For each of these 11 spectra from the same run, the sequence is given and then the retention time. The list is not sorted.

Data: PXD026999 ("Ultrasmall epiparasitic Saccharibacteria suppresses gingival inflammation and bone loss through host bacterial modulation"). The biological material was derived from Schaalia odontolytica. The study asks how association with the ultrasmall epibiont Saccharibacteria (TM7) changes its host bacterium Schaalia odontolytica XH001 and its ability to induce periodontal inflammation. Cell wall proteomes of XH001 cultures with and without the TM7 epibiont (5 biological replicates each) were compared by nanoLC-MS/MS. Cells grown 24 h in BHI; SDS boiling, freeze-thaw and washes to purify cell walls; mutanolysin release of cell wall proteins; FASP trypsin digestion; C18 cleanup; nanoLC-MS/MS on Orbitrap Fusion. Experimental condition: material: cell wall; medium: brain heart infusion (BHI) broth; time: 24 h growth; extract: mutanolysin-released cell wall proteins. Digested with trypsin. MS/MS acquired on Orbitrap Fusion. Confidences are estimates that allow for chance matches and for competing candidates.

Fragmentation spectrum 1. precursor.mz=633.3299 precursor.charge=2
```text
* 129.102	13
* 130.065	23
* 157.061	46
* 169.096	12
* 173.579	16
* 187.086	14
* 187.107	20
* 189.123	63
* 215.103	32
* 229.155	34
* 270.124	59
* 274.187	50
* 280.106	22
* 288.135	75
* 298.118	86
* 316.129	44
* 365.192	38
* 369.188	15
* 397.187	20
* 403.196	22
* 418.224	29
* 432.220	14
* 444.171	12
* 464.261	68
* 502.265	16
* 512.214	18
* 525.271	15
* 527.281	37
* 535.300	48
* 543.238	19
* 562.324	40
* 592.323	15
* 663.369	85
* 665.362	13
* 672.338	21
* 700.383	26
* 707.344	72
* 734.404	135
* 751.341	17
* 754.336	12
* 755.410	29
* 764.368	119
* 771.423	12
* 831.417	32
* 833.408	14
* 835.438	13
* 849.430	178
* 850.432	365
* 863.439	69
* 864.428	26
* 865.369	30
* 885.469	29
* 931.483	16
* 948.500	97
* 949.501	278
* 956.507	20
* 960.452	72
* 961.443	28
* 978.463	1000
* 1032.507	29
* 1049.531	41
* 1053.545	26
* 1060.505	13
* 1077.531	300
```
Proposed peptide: INHVAGDGVDVVA (confidence 0.99)
What each peak is: VD-CO internal 187.107, y2 189.123, VD internal 215.103, b3 365.192, b9²⁺ 432.220, b4 464.261, b5 535.300, b6 592.323, b7 707.344, b8 764.368, a9 835.438, b9 863.439, b10-H2O 960.452, b10-NH3 961.443, b10 978.463, a11 1049.531, b11-NH3 1060.505, b11 1077.531
RT (min): 145.1

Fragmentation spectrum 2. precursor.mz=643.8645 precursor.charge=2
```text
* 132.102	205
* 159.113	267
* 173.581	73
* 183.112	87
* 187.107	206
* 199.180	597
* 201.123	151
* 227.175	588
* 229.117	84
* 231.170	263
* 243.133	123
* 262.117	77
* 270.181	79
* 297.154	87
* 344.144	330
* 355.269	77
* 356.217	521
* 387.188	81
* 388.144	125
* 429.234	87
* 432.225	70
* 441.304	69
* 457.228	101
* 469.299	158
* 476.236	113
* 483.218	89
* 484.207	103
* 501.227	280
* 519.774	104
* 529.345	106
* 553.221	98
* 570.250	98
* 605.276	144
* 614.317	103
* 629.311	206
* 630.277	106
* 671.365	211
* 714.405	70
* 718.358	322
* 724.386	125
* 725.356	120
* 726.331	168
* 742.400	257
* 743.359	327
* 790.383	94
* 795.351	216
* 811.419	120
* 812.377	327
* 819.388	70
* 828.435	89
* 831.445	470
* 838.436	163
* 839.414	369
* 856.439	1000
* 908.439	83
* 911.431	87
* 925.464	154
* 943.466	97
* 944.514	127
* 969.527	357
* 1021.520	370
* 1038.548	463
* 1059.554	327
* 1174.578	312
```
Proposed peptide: LLEISDANISVL (confidence 0.99)
What each peak is: y1 132.102, SV-CO internal 159.113, IS-H2O internal 183.112, SV internal 187.107, a2 199.180, IS internal 201.123, b2 227.175, y2 231.170, LE internal 243.133, b3 356.217, ISDA internal 387.188, SDAN internal 388.144, a4 441.304, b4 469.299, b6 671.365, a7 714.405, b7-H2O 724.386, b7 742.400, b8-H2O 838.436, b8-NH3 839.414, b8 856.439, b9 969.527, b10-H2O 1038.548
RT (min): 157.0

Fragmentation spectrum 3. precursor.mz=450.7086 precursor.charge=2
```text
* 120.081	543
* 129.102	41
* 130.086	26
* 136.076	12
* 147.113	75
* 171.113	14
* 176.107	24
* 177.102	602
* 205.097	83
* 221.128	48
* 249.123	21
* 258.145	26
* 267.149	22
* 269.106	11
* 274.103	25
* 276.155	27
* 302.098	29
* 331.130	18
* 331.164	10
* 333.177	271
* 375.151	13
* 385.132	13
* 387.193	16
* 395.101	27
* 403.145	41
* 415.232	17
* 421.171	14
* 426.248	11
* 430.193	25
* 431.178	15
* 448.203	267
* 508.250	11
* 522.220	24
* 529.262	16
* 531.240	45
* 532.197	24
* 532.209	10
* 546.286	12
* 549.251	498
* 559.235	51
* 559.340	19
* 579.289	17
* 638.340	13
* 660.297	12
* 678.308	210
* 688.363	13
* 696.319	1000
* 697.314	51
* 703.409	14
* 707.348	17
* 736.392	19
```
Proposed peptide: GFFTDGEK (confidence 0.99)
What each peak is: imm. F 120.081, y1-H2O 129.102, y1-NH3 130.086, y1 147.113, a2 177.102, b2 205.097, FT-CO internal 221.128, FT internal 249.123, y2-H2O 258.145, TDG internal 274.103, y2 276.155, DGE internal 302.098, y3 333.177, TDGE internal 403.145, FTDG internal 421.171, y4-H2O 430.193, y4-NH3 431.178, y4 448.203, y5-H2O 531.240, y5 549.251, y6-H2O 678.308, y6 696.319
RT (min): 155.0

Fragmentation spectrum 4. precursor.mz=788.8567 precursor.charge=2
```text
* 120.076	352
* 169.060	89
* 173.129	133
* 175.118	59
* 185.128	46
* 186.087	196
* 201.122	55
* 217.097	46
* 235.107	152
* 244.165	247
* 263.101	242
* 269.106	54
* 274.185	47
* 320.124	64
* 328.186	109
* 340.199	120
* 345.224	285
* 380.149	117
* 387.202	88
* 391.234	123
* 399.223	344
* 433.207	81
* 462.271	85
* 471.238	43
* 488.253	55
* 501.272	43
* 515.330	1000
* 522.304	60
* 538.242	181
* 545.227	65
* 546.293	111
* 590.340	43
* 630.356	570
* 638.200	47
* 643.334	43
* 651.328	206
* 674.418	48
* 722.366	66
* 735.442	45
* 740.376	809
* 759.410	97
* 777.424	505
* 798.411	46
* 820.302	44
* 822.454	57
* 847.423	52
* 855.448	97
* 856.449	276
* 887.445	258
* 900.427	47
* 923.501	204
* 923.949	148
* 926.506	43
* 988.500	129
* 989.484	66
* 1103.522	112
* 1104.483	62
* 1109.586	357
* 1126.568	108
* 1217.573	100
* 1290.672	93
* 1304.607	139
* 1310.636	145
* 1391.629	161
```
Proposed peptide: GQSSNDTFPTAMHIA (confidence 0.99)
What each peak is: b2-NH3 169.060, y2-H2O 185.128, b2 186.087, y3 340.199, y4 471.238, PTAMH internal 538.242, y6 643.334, PTAMHI internal 651.328, y7-H2O 722.366, y7 740.376, b8-NH3 820.302, y8 887.445, y9 988.500, y10 1103.522, y11 1217.573, y12 1304.607, y13 1391.629
RT (min): 154.2

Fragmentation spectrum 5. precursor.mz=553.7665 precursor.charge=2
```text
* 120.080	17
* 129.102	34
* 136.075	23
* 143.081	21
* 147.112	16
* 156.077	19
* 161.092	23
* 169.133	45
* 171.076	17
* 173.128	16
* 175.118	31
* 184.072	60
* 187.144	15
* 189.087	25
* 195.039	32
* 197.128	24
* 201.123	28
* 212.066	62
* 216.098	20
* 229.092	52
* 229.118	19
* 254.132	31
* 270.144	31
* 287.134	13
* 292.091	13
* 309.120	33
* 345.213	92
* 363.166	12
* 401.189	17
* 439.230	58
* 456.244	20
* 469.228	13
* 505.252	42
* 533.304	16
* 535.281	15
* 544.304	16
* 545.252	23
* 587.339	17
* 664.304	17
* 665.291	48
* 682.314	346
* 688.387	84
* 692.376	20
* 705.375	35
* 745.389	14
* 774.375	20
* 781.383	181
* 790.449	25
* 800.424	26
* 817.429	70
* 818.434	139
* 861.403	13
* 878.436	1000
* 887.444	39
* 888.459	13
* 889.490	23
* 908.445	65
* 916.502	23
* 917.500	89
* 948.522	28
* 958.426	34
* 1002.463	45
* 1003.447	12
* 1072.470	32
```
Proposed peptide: NNPVQDYTR (confidence 0.99)
What each peak is: imm. Y 136.075, PV-CO internal 169.133, y1 175.118, PV internal 197.128, b2-NH3 212.066, b2 229.092, b3-NH3 309.120, y3 439.230, precursor-NH3²⁺ 545.252, y5-H2O 664.304, y5-NH3 665.291, y5 682.314, y6 781.383, y7-NH3 861.403, y7 878.436
RT (min): 130.4

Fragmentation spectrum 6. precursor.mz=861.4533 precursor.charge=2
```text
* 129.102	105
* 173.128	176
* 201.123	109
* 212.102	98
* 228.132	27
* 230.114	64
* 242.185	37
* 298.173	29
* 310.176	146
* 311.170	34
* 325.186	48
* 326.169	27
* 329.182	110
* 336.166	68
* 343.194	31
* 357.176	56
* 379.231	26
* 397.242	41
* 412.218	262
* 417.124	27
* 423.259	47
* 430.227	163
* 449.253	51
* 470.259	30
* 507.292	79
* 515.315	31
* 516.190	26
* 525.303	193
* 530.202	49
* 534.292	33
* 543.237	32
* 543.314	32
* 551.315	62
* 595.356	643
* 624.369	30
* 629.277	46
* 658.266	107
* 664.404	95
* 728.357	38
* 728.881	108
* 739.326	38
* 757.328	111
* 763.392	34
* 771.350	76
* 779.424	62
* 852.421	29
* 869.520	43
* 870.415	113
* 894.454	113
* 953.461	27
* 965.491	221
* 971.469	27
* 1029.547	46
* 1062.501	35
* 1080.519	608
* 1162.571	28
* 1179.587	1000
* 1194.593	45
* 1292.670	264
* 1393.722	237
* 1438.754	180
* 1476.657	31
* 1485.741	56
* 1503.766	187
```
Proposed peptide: TVQTIVDADDLQIKY (confidence 0.99)
What each peak is: a2 173.128, b2 201.123, QT-H2O internal 212.102, VQ internal 228.132, QT internal 230.114, IK internal 242.185, y2 310.176, b3-H2O 311.170, QTI-H2O internal 325.186, b3 329.182, QTI internal 343.194, DLQ internal 357.176, b4-H2O 412.218, DADD internal 417.124, y3 423.259, b4 430.227, DLQI internal 470.259, a5 515.315, b5-H2O 525.303, y4-NH3 534.292, b5 543.314, y4 551.315, b6-H2O 624.369, y5 664.404, y6 779.424, y7 894.454, y8 965.491, y9-H2O 1062.501, y9 1080.519, y10-NH3 1162.571, y10 1179.587, y11 1292.670, y12 1393.722, y13-H2O 1503.766
RT (min): 157.0

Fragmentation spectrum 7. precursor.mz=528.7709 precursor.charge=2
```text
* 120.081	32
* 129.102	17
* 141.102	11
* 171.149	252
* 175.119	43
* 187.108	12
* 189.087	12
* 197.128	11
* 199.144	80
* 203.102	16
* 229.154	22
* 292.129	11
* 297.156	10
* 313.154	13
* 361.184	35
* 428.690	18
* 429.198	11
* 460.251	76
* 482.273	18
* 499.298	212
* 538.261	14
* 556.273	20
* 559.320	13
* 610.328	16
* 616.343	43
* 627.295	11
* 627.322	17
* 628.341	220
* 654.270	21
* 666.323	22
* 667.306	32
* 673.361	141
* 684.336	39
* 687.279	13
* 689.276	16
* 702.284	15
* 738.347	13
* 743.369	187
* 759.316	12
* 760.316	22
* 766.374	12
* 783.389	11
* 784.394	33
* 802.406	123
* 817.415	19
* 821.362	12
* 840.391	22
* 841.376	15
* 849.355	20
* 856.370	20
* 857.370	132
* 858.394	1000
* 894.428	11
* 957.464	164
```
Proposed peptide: VVDDEPNIR (confidence 0.99)
What each peak is: a2 171.149, y1 175.119, b2 199.144, b4 429.198, y4-NH3 482.273, y4 499.298, y5-H2O 610.328, y5 628.341, y6 743.369, y7-H2O 840.391, y7-NH3 841.376, y7 858.394, y8 957.464
RT (min): 131.7

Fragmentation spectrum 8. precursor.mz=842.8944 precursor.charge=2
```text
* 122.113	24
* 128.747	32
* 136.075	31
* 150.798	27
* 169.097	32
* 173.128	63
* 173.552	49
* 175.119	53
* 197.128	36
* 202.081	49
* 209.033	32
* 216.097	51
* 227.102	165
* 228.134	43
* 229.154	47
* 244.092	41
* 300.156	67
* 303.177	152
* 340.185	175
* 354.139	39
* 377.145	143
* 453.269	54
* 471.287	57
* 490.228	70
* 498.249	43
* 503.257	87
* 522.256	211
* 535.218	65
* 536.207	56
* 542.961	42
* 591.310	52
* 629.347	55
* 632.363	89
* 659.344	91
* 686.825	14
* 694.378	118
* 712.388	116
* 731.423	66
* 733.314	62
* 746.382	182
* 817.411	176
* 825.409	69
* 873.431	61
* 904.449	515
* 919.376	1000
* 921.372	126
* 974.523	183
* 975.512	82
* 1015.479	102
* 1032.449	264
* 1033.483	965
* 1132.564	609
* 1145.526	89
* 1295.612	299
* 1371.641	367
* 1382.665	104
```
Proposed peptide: SNTSYVESASGVAEGAR (confidence 0.99)
What each peak is: imm. Y 136.075, y1 175.119, b2 202.081, NT internal 216.097, GVA internal 228.134, VAE internal 300.156, y3 303.177, y5 503.257, b5-H2O 535.218, b5-NH3 536.207, y7 659.344, y8 746.382, y9 817.411, y10 904.449, y11-H2O 1015.479, y11 1033.483, y12 1132.564, y13 1295.612, y14 1382.665
RT (min): 127.5

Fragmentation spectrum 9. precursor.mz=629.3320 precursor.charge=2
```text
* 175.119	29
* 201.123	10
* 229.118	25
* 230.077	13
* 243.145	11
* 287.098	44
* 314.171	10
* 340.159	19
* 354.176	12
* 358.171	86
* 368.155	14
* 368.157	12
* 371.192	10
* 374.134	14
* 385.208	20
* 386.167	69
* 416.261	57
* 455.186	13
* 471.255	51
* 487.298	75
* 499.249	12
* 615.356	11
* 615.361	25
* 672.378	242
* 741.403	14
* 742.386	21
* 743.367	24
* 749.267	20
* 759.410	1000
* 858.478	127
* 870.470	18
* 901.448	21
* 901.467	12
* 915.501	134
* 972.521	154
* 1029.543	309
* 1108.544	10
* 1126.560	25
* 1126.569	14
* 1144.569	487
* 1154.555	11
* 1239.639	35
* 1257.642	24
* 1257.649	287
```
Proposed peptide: IN[Deamidated]GGGVSGQAGALR (confidence 0.99)
What each peak is: y1 175.119, a2 201.123, b2 229.118, N[Deamidated]GG internal 230.077, N[Deamidated]GGG internal 287.098, y4 416.261, a6 471.255, y5 487.298, b6 499.249, y6 615.356, y7 672.378, y8-H2O 741.403, y8-NH3 742.386, y8 759.410, y9 858.478, y10 915.501, y11 972.521, y12 1029.543, y13-H2O 1126.560, y13 1144.569, precursor 1257.649
RT (min): 129.9

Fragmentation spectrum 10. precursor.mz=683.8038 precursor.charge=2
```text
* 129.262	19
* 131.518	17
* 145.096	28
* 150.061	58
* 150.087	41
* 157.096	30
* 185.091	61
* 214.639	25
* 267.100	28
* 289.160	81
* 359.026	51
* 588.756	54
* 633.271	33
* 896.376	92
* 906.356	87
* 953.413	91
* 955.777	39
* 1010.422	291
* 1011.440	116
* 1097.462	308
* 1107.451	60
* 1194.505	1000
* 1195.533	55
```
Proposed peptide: TAPSGGGGYQSDNR (confidence 0.99)
What each peak is: a2 145.096, PS-CO internal 157.096, PS internal 185.091, y2 289.160, y12-H2O²⁺ 588.756, y13²⁺ 633.271, y8 896.376, y9 953.413, y10 1010.422, y11 1097.462, y12 1194.505
RT (min): 16.7

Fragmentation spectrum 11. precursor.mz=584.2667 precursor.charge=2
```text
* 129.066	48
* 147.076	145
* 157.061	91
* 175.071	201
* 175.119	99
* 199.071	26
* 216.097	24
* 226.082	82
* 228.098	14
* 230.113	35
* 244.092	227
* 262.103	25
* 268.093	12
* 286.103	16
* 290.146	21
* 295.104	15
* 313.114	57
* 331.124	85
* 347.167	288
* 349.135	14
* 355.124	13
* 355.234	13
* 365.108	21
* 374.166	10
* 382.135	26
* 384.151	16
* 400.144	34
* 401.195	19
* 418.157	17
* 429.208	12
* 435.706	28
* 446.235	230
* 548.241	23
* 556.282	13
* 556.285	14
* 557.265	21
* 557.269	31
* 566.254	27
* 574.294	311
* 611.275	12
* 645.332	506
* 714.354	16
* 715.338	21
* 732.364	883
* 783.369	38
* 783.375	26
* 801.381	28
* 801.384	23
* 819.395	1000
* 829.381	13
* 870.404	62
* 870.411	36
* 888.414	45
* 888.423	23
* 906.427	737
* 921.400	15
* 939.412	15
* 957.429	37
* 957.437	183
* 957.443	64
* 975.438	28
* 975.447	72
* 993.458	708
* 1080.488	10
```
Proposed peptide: SSSSSSAQVGDR (confidence 0.99)
What each peak is: a2 147.076, b2-H2O 157.061, b2 175.071, y1 175.119, b3-H2O 244.092, b3 262.103, y2 290.146, b4-H2O 331.124, y3 347.167, b4 349.135, SSAQ internal 374.166, y8-H2O²⁺ 401.195, b5-H2O 418.157, y4-NH3 429.208, y4 446.235, y5-H2O 556.285, y5-NH3 557.269, y5 574.294, y6 645.332, y7-H2O 714.354, y7-NH3 715.338, y7 732.364, y8-H2O 801.384, y8 819.395, y9-H2O 888.414, y9 906.427, y10-H2O 975.447, y10 993.458, y11 1080.488
RT (min): 87.2